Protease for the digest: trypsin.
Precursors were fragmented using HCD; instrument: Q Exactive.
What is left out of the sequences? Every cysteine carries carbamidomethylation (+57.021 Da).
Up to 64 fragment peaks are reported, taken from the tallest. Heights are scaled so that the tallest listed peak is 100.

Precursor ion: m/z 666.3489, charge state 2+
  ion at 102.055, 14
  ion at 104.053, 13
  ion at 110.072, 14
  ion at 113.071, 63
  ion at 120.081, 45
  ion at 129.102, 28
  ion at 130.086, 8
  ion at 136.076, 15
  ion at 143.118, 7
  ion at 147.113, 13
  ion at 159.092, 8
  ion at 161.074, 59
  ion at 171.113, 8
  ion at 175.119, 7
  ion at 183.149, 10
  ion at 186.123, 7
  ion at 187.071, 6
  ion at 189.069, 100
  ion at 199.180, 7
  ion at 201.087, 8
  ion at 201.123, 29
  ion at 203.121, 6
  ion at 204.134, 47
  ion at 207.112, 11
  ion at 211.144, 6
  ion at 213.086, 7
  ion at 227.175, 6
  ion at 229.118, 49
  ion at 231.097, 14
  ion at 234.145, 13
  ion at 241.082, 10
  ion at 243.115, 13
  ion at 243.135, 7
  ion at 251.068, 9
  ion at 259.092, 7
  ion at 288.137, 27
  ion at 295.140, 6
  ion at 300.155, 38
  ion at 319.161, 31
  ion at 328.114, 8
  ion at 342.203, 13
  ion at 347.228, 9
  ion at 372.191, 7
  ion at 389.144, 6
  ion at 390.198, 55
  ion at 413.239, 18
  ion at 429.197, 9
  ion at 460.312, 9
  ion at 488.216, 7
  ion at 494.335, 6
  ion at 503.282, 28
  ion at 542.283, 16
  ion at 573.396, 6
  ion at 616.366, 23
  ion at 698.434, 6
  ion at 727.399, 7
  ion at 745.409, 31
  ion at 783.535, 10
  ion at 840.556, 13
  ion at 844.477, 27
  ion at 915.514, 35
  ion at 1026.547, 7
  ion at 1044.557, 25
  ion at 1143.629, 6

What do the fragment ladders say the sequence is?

Charge 2+ and m/z 666.3489 put the neutral mass of the precursor at 1330.683 Da.

y series read C-terminus first; origin at water plus a proton (19.018):
y1 147.113: +128.095 = K
y2 204.134: +57.021 = G
y3 319.161: +115.027 = D
y4 390.198: +71.037 = A
y5 503.282: +113.084 = L/I
y6 616.366: +113.084 = L/I
y7 745.409: +129.043 = E
y8 844.477: +99.068 = V
y9 915.514: +71.037 = A
y10 1044.557: +129.043 = E
y11 1143.629: +99.072 = V
Gap from the last y ion to MH+: 188.06 = a gap, perhaps G + M, or S + T

b series from the N-terminal end, starting value H+ (1.007):
b2 189.069: +188.062 = a gap, perhaps G + M, or S + T
b3 288.137: +99.068 = V
b5 488.216: +200.079 = a gap, perhaps A + E

Putting the steps together: [gap 188.062]VEAVELLADGK. This is not a full sequence. Mass does not tell L from I, so L stands for either.

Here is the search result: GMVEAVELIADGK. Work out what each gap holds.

188.062: GM, 188.062 by calculation
Calculated mass 1330.680 Da; observed 1330.683 Da.

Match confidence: high, 99%
Identified fragments: 102.055 -> Imm-E | 104.053 -> Imm-M | 129.102 -> y1-H2O+ | 130.086 -> y1-NH3+ | 143.118 -> int. AV-CO | 147.113 -> y1+ | 161.074 -> a2+ | 171.113 -> int. AV | 186.123 -> y2-H2O+ | 187.071 -> int. AD | 189.069 -> b2+ | 199.180 -> int. LI-CO | 201.087 -> int. EA | 201.123 -> int. VE-CO | 204.134 -> y2+ | 227.175 -> int. LI | 229.118 -> int. VE | 243.135 -> int. EL | 288.137 -> b3+ | 300.155 -> int. VEA | 319.161 -> y3+ | 342.203 -> int. VEL | 372.191 -> y4-H2O+ | 390.198 -> y4+ | 413.239 -> int. AVEL | 429.197 -> int. EAVE | 488.216 -> b5+ | 503.282 -> y5+ | 616.366 -> y6+ | 727.399 -> y7-H2O+ | 745.409 -> y7+ | 844.477 -> y8+ | 915.514 -> y9+ | 1026.547 -> y10-H2O+ | 1044.557 -> y10+ | 1143.629 -> y11+